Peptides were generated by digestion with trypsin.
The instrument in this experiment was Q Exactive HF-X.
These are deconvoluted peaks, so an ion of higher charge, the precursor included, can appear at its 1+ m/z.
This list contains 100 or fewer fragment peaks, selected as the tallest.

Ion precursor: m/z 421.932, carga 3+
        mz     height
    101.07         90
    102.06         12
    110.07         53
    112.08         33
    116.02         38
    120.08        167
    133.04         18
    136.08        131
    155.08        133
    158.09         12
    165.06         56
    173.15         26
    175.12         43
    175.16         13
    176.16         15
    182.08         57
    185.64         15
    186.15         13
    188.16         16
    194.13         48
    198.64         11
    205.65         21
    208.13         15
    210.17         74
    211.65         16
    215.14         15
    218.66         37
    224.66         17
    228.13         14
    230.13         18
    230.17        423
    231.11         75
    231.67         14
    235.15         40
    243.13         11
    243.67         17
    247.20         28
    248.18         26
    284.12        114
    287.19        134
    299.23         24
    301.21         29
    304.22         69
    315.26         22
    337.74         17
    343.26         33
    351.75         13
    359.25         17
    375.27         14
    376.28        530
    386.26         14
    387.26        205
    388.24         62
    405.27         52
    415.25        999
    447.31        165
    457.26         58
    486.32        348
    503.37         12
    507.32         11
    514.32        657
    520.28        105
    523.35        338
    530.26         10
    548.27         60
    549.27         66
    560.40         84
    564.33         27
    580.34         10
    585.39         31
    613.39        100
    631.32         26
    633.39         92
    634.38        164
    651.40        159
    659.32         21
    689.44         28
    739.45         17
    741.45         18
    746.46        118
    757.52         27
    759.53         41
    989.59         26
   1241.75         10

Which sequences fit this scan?
[TMT6plex]-GQVVQFK[TMT6plex] (prob. 99%)

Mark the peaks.
Q immonium = 101.07, F immonium = 120.08, internal QV = 228.13, cleaved tag = 230.17, b1 = 287.19, y1-NH3 = 359.25, y1 = 376.28, a2 = 387.26, b2 = 415.25, a3 = 486.32, b3 = 514.32, y2 = 523.35, a4 = 585.39, b4 = 613.39, y3-H2O = 633.39, y3-NH3 = 634.38, y3 = 651.40, b5 = 741.45

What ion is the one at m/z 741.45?
The peak at m/z 741.45 belongs to b5, i.e. the first 5 residues (GQVVQ), charge 1+.

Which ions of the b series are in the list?
b1, b2, b3, b4 and b5.